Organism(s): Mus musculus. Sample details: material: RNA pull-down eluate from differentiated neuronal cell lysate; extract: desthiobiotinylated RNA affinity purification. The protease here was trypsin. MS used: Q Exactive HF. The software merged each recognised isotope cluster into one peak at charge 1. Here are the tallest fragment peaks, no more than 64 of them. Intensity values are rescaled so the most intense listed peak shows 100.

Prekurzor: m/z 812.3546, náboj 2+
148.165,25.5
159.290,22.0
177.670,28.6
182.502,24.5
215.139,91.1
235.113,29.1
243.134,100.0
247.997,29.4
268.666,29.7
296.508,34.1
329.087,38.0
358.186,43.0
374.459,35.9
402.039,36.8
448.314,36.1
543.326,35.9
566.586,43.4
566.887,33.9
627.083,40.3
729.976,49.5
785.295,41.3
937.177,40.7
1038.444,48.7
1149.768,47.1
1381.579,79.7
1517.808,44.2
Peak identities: 215.139: a2, 243.134: b2, 1038.444: y9, 1381.579: y12
Candidate sequences:
  LEVDEDFEEDNAAK | 60%
Observed mass: 1622.695 Da